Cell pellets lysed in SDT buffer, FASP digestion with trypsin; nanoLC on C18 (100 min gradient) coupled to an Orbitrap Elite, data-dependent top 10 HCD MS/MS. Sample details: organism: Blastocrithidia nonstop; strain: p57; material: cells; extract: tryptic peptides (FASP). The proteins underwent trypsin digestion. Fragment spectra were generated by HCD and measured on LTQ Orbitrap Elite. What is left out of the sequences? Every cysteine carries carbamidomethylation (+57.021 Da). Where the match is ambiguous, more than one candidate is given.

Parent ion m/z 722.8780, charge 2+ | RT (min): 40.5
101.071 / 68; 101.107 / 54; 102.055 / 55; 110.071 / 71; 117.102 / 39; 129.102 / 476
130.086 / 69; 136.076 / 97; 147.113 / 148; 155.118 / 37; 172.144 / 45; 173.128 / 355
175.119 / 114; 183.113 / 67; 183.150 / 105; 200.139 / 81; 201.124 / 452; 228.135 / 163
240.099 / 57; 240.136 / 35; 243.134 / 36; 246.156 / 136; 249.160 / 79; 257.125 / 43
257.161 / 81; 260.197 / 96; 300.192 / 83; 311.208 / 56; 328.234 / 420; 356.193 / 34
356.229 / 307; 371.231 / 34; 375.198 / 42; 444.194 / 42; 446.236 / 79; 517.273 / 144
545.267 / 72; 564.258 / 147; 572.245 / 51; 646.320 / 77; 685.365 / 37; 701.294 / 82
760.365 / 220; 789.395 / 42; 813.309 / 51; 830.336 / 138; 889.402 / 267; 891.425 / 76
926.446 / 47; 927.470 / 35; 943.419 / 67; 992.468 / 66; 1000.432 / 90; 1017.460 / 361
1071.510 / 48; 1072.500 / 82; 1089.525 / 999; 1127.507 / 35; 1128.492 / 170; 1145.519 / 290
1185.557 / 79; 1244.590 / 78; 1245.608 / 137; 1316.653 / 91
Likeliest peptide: KAGVPTMNQEELK
Certainty: 99%
PTMs: none
Elemental formula: C61H105N17O21S
Calculated monoisotopic mass: 1443.7392 Da
Error: +1.6 ppm
Intensity explained: 49%
Bond coverage: 10 of 12
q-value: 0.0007
Measured neutral mass: 1443.741 Da
Order not fixed by the main ion series: N8-Q9
Fragment ions: Q immonium = 101.071, a1 = 101.107, E immonium = 102.055, y1-H2O = 129.102, y1-NH3 = 130.086, y1 = 147.113, a2 = 172.144, b2-NH3 = 183.113, b2 = 200.139, internal AGV = 228.135, b3-NH3 = 240.136, b3 = 257.161, y2 = 260.197, a4 = 328.234, b4 = 356.229, y3-H2O = 371.231, internal PTMN = 444.194, y9++ = 545.267, b7 = 685.365, internal PTMNQE = 701.294, y7 = 891.425, b9 = 927.470, y8 = 992.468, y9-H2O = 1071.510, y9-NH3 = 1072.500, y9 = 1089.525, b11 = 1185.557, y11 = 1245.608, y12 = 1316.653